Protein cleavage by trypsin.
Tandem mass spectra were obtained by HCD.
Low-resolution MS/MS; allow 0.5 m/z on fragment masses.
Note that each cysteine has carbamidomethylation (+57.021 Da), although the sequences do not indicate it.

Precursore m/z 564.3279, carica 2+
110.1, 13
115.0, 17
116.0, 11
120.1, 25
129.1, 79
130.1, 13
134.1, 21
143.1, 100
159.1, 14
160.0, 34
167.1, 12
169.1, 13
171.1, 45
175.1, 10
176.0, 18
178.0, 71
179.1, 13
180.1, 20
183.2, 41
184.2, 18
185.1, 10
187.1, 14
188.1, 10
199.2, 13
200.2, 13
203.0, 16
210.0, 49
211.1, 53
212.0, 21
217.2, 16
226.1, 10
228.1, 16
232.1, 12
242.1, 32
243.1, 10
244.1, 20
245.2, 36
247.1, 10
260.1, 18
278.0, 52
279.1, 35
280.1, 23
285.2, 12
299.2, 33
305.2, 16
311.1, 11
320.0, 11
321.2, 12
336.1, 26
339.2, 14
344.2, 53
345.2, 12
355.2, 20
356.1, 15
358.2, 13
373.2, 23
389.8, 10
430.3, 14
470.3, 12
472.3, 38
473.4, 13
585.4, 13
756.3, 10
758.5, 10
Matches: {"AVQMLIKPID": 0.99}
Molecular formula: C51H90N12O14S | Calculated monoisotopic mass: 1126.6420 Da | Precursor error: -0.7 ppm | Bonds covered: 8 of 9 | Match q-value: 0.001
Peaks accounted for: 143.1 a2, 344.2 y3, 171.1 b2, 472.3 y4, 299.2 b3, 134.1 y1, 430.3 b4, 585.4 y5, 473.4 y4 13C, 247.1 y2